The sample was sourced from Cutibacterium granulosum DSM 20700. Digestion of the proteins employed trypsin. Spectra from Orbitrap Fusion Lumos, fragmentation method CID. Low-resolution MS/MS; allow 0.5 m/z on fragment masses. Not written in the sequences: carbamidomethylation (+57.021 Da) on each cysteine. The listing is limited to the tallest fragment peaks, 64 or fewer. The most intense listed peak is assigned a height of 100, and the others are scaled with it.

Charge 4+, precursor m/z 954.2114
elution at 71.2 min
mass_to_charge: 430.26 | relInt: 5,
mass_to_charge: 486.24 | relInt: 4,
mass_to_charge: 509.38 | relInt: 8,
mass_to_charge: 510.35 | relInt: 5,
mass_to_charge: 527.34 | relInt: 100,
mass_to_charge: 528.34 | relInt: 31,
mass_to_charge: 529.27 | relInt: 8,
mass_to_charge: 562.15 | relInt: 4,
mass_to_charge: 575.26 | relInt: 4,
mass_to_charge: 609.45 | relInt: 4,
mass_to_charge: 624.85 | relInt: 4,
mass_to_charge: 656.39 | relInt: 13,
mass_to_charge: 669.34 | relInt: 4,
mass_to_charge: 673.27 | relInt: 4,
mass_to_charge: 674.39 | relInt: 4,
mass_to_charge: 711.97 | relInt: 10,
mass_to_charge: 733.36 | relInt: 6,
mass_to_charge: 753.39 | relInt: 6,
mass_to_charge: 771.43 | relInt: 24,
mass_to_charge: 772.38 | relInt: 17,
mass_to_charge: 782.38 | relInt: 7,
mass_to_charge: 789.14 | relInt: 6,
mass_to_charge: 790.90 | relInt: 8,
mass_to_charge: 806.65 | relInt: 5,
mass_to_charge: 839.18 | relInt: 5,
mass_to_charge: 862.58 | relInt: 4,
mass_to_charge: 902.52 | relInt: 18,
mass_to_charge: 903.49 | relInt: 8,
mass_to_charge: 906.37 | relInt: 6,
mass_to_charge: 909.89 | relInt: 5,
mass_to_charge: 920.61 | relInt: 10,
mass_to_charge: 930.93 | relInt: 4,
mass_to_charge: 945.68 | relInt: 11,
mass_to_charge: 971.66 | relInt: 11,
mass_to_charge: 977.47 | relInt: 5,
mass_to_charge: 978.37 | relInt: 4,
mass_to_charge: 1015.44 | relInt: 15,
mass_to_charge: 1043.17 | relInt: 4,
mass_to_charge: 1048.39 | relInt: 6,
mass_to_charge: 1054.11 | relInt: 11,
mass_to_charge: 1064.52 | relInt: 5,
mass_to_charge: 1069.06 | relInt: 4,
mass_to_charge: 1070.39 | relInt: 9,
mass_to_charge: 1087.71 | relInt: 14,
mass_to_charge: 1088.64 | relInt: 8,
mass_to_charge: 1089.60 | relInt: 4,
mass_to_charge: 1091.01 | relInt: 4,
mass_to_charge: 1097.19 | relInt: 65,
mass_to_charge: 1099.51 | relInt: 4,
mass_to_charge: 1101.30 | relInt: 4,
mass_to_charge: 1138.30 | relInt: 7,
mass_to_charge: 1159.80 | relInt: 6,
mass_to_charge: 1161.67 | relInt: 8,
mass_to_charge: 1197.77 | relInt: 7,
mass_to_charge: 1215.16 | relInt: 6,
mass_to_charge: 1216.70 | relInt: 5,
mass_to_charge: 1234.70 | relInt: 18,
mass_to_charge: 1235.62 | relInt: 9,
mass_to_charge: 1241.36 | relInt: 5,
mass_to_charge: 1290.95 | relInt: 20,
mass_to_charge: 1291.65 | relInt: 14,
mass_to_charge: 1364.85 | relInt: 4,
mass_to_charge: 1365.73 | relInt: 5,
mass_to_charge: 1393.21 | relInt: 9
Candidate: TREGNDLIHEMDEAEVLKDTALVFGQMDEPPGTR, probability 0.90
Formula: C161H257N45O58S2; Share of listed intensity explained: 50%; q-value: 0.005; From protein: ATP synthase subunit beta (atpD, U1F213); Observed mass: 3812.816 Da; Residues the ladder does not order: T1-D6, L7-V16, L17-L22, G25-Q26, P31-R34
Assigned peaks:
| m/z | ion |
|---|---|
| 430.26 | y4 |
| 527.34 | y5 +P |
| 656.39 | y6 +E |
| 771.43 | y7 +D |
| 902.52 | y8 +M |
| 1087.71 | y10 +GQ |
| 1234.70 | y11 +F |
| 673.27 | b6 |
| 920.61 | b16^2 |
| 1241.36 | b22^2 |
| 1290.95 | b23^2 +V |
| 971.66 | b26^3 +FGQ |
| 1015.44 | b27^3 +M |
| 509.38 | y5-H2O |
| 753.39 | y7-H2O |
| 1216.70 | y11-H2O |
| 528.34 | y5 M+1 |
| 903.49 | y8 M+1 |
| 1088.64 | y10 M+1 |
| 1235.62 | y11 M+1 |